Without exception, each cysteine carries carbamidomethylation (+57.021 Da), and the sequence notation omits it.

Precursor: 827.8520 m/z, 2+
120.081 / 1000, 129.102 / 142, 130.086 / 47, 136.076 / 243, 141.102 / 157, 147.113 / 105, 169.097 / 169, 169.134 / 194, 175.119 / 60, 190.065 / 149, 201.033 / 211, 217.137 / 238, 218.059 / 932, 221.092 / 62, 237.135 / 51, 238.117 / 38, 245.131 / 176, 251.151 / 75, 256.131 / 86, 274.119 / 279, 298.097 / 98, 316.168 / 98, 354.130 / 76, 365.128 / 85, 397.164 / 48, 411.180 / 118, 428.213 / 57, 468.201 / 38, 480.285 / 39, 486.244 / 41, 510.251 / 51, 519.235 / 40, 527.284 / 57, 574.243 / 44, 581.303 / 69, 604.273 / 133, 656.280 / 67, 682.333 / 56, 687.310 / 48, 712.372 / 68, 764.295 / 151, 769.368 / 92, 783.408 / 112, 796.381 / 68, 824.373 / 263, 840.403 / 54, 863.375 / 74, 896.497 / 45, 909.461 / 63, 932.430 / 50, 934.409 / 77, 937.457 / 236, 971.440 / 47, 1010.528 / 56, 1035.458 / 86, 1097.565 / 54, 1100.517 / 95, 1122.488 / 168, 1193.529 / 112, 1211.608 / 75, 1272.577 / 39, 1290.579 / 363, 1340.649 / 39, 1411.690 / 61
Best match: GCFPASTAVCHIYGD
Est. probability: 99%
Modified residues: only the fixed ones | Precursor mass error: -1.3 ppm | Intensity explained: 58% | Bond coverage: 9 of 14 | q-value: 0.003 | Observed mass: 1653.689 Da | Cleavage: one end was not made by the enzyme
Ion assignments:
120.081 / 1000 = Imm-F, 129.102 / 142 = none, 130.086 / 47 = none, 136.076 / 243 = Imm-Y, 141.102 / 157 = int(PA-CO), 147.113 / 105 = none, 169.097 / 169 = int(PA), 169.134 / 194 = none, 175.119 / 60 = none, 190.065 / 149 = a2, 201.033 / 211 = none, 217.137 / 238 = none, 218.059 / 932 = b2, 221.092 / 62 = int(YG), 237.135 / 51 = none, 238.117 / 38 = int(PAS-H2O), 245.131 / 176 = none, 251.151 / 75 = int(HI), 256.131 / 86 = int(PAS), 274.119 / 279 = none, 298.097 / 98 = int(CH), 316.168 / 98 = int(FPA), 354.130 / 76 = y3, 365.128 / 85 = b3, 397.164 / 48 = int(VCH), 411.180 / 118 = int(CHI), 428.213 / 57 = int(PASTA), 468.201 / 38 = int(AVCH), 480.285 / 39 = none, 486.244 / 41 = none, 510.251 / 51 = int(VCHI), 519.235 / 40 = none, 527.284 / 57 = int(PASTAV), 574.243 / 44 = int(CHIY), 581.303 / 69 = none, 604.273 / 133 = y5, 656.280 / 67 = none, 682.333 / 56 = none, 687.310 / 48 = none, 712.372 / 68 = none, 764.295 / 151 = none, 769.368 / 92 = none, 783.408 / 112 = none, 796.381 / 68 = none, 824.373 / 263 = none, 840.403 / 54 = none, 863.375 / 74 = y7, 896.497 / 45 = none, 909.461 / 63 = none, 932.430 / 50 = none, 934.409 / 77 = y8, 937.457 / 236 = none, 971.440 / 47 = none, 1010.528 / 56 = none, 1035.458 / 86 = y9, 1097.565 / 54 = none, 1100.517 / 95 = none, 1122.488 / 168 = y10, 1193.529 / 112 = y11, 1211.608 / 75 = none, 1272.577 / 39 = y12-H2O, 1290.579 / 363 = y12, 1340.649 / 39 = none, 1411.690 / 61 = none

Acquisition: Protein digestion was performed with trypsin. How were the spectra acquired? On Q Exactive HF, using HCD.